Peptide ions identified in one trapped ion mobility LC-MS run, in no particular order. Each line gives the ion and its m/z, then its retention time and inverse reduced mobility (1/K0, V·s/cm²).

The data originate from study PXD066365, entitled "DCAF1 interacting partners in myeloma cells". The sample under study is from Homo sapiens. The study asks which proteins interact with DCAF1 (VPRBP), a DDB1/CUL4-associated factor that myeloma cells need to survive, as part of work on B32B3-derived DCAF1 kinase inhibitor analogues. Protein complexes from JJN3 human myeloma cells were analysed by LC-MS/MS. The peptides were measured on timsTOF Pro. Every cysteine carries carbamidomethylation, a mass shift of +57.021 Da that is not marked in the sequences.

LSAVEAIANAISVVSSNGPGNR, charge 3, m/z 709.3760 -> 1/K0 0.952, RT 111.3 min
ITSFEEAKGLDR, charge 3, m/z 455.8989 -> 1/K0 0.777, RT 49.5 min
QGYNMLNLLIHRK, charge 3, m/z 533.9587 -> 1/K0 0.791, RT 78.8 min
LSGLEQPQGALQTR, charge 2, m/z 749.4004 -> 1/K0 0.987, RT 58.7 min
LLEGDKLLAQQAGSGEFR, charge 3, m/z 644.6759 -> 1/K0 0.843, RT 75.3 min
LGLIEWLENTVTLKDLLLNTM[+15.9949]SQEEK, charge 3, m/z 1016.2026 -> 1/K0 1.031, RT 118.2 min
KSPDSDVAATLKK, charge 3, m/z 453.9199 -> 1/K0 0.740, RT 33.2 min
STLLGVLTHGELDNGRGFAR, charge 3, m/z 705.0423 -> 1/K0 0.967, RT 88.0 min
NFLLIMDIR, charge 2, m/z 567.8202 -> 1/K0 0.897, RT 102.0 min
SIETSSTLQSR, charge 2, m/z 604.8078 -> 1/K0 0.891, RT 38.1 min
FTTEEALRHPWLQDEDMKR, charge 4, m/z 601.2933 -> 1/K0 0.860, RT 69.5 min
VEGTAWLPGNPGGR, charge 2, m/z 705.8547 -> 1/K0 0.938, RT 67.4 min
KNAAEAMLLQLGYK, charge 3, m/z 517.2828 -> 1/K0 0.825, RT 85.3 min
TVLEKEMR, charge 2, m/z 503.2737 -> 1/K0 0.840, RT 32.6 min
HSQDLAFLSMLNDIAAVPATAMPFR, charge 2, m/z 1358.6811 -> 1/K0 1.411, RT 115.3 min
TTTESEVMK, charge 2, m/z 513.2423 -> 1/K0 0.809, RT 17.4 min
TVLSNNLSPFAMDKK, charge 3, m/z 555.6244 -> 1/K0 0.835, RT 71.9 min
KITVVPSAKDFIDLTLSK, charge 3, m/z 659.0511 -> 1/K0 0.855, RT 92.7 min
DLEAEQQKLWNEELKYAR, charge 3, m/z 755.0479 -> 1/K0 0.964, RT 87.6 min
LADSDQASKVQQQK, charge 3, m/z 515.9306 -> 1/K0 0.797, RT 14.1 min
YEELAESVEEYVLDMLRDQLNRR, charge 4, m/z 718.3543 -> 1/K0 0.914, RT 115.6 min
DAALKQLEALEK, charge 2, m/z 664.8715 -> 1/K0 0.946, RT 71.0 min
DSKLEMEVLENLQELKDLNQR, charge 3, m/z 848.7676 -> 1/K0 1.047, RT 102.8 min
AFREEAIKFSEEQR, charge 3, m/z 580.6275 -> 1/K0 0.853, RT 52.7 min
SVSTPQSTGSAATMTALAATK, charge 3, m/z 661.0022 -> 1/K0 0.940, RT 67.4 min
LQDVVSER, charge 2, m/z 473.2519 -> 1/K0 0.814, RT 38.2 min
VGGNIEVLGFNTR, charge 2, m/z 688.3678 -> 1/K0 0.947, RT 79.7 min
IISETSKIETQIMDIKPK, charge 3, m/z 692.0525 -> 1/K0 0.944, RT 78.5 min
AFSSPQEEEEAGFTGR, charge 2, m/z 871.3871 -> 1/K0 1.028, RT 61.0 min
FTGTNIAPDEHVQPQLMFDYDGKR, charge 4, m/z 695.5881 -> 1/K0 0.919, RT 83.3 min
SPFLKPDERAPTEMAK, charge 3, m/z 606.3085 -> 1/K0 0.881, RT 51.7 min
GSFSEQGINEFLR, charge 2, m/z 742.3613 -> 1/K0 0.970, RT 86.6 min
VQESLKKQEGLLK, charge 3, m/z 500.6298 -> 1/K0 0.787, RT 38.6 min
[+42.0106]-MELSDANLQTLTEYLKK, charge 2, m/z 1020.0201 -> 1/K0 1.303, RT 108.0 min
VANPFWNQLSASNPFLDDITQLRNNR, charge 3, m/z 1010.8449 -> 1/K0 1.032, RT 109.7 min
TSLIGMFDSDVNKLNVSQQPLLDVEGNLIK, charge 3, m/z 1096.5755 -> 1/K0 1.085, RT 111.3 min
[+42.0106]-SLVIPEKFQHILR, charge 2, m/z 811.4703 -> 1/K0 1.105, RT 93.4 min
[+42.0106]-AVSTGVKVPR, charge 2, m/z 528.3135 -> 1/K0 0.872, RT 50.1 min
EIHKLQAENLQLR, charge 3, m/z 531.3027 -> 1/K0 0.805, RT 49.2 min
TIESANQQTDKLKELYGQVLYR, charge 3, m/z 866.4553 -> 1/K0 1.048, RT 85.4 min
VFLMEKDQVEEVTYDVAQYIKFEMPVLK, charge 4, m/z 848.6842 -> 1/K0 1.042, RT 114.8 min
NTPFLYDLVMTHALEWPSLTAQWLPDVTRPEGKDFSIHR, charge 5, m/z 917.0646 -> 1/K0 1.060, RT 113.5 min
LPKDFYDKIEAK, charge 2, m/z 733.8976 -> 1/K0 1.000, RT 55.4 min
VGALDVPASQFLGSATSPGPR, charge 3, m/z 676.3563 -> 1/K0 0.940, RT 92.0 min
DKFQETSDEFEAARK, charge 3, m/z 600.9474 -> 1/K0 0.837, RT 48.0 min
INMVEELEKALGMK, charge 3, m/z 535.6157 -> 1/K0 0.828, RT 110.0 min
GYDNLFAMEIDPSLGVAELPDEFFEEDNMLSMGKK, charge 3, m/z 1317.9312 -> 1/K0 1.251, RT 116.7 min
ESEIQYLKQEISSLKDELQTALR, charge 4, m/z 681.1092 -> 1/K0 0.926, RT 111.7 min
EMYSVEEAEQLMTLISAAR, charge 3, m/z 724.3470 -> 1/K0 0.960, RT 113.3 min
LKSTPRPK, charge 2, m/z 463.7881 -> 1/K0 0.793, RT 11.0 min
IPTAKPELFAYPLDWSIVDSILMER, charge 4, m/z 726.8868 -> 1/K0 0.983, RT 116.5 min
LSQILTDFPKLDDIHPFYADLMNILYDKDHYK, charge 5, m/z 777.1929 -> 1/K0 1.029, RT 111.6 min